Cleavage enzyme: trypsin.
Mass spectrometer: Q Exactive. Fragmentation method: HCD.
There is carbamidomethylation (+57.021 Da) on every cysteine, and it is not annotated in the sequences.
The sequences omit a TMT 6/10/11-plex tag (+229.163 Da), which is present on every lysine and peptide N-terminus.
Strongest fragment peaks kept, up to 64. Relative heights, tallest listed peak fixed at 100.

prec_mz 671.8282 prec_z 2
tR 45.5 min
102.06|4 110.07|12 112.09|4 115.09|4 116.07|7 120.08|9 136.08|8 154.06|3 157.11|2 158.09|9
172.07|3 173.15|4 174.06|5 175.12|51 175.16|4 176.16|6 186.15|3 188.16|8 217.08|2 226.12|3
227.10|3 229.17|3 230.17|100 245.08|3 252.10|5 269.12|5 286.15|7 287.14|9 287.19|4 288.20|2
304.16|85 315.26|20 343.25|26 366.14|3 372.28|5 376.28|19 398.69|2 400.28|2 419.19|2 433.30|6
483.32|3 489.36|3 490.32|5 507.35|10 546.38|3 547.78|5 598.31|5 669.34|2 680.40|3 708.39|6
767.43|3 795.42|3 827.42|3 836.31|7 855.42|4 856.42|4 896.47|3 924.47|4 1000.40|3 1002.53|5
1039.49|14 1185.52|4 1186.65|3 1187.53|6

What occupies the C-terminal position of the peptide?
R, that is, arginine.

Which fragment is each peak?
175.12 y1 +R, 304.16 y2 +E, 419.19 y3 +D, 1000.40 y7, 343.25 b1 +L, 490.32 b2 +F, 708.39 b3 +W[Dioxidation], 795.42 b4 +S, 924.47 b5 +E, 1039.49 b6 +D, 157.11 y1-H2O, 158.09 y1-NH3, 286.15 y2-H2O, 287.14 y2-NH3, 836.31 y6-NH3, 315.26 a1, 680.40 a3, 767.43 a4, 896.47 a5, 217.08 internal-SE, 245.08 internal-ED, 366.14 internal-FW[Dioxidation], 102.06 imm(E), 112.09 imm(R-NH3), 120.08 imm(F), 230.17 whole tag

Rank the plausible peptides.
LFW[Dioxidation]SEDER
Confidence in the match: 90%
Runners-up: none found

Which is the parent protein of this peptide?
Phenylalanine--tRNA ligase, mitochondrial (Fars2, Q99M01), residues 331 to 338.

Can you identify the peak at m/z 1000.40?
Identity of m/z 1000.40: y7 - the last 7 residues (FWSEDER), charge 1+.

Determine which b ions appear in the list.
b1, b2, b3, b4, b5 and b6.

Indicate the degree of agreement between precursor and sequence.
Since the calculated m/z is 671.8275, the error works out to +1.1 ppm.